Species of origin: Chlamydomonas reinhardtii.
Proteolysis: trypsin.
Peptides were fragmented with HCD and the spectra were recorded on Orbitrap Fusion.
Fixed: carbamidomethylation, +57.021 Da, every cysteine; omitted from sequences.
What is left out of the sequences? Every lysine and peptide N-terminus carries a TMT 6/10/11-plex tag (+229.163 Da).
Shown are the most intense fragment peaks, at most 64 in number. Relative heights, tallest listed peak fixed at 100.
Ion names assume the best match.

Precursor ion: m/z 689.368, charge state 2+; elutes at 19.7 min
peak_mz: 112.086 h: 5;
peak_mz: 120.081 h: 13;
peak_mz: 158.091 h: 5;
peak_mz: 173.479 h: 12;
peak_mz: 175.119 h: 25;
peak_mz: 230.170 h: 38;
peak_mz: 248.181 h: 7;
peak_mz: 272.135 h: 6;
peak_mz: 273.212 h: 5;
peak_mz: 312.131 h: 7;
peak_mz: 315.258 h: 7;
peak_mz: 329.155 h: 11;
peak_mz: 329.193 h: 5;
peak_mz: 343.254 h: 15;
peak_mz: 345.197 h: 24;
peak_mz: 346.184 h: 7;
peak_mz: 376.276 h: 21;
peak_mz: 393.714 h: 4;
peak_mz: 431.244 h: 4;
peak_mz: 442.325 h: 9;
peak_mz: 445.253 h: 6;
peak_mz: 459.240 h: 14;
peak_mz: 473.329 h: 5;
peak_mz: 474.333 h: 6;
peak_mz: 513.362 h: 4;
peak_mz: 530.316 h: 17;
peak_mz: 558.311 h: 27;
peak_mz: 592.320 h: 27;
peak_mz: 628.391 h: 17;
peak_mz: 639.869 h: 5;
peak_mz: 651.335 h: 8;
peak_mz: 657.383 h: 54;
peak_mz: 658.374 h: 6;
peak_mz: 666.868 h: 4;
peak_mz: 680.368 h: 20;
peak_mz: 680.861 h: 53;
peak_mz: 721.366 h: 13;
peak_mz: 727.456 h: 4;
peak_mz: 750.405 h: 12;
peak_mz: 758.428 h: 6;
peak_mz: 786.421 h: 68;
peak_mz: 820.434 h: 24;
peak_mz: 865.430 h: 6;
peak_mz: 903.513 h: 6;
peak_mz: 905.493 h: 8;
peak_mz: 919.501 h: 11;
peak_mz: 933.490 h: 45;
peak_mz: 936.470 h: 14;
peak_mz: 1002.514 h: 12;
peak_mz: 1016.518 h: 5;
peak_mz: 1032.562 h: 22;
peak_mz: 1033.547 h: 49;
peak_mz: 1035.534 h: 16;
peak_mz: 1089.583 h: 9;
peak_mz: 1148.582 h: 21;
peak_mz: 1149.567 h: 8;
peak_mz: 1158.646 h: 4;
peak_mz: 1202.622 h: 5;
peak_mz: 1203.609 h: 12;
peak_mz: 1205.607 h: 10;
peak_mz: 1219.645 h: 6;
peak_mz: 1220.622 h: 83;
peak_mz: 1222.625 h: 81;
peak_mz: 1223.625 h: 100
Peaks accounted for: b5 at 786.42 | b4 at 657.38 | p-NH3²⁺ at 680.86 | y9 at 1033.55 | b6 at 933.49 | cleaved tag at 230.17 | b3 at 558.31 | y5 at 592.32 | y1 at 175.12 | b1 at 345.20 | y7 at 820.43 | b7 at 1032.56 | p-H2O²⁺ at 680.37 | a3 at 530.32 | b2 at 459.24 | y6 at 721.37 | F immonium at 120.08 | b9 at 1203.61 | y3-NH3 at 329.16 | y8 at 919.50 | b8 at 1089.58 | a6 at 905.49 | y3 at 346.18 | a5 at 758.43 | y2-NH3 at 272.14 | y4 at 445.25 | y1-NH3 at 158.09 | R-NH3 immonium at 112.09 | y9-NH3 at 1016.52 | a2 at 431.24
Peptide matches: {"DNVVEFVGNR": "very strong, 99%"}
Elemental formula: C57[13C]4H97N16[15N]O19
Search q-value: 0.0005
Order not fixed by the main ion series: none